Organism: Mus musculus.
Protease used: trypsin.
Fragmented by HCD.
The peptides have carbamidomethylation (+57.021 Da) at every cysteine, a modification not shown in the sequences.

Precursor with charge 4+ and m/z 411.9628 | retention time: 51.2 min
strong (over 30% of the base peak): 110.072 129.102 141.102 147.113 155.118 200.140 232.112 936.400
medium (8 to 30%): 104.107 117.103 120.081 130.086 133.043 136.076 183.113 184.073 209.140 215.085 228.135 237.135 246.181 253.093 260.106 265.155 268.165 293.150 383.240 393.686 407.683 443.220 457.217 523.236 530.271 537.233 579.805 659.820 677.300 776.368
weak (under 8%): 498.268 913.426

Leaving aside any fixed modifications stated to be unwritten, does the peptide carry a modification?
Modifications to report: none.

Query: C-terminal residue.
Lysine [K].

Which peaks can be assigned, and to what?
147.113 is y1; 246.181 is y2; 383.240 is y3; 498.268 is y4; 530.271 is y9^2; 579.805 is y10^2; 659.820 is y11^2; 228.135 is b2; 129.102 is y1-H2O; 130.086 is y1-NH3; 200.140 is a2; 209.140 is int(HV-CO); 232.112 is int(VC-CO); 237.135 is int(HV); 253.093 is int(DH); 260.106 is int(VC); 110.072 is immonium H; 133.043 is immonium C(cam); 136.076 is immonium Y

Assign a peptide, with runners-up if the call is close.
{"NIVCVGRNYADHVK": "high, 99%"}

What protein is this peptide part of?
Oxaloacetate tautomerase FAHD1, mitochondrial (Fahd1, Q8R0F8), residues 16 to 29.

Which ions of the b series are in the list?
b2.

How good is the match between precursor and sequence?
Theory gives m/z 411.9623; the error is then +1.1 ppm.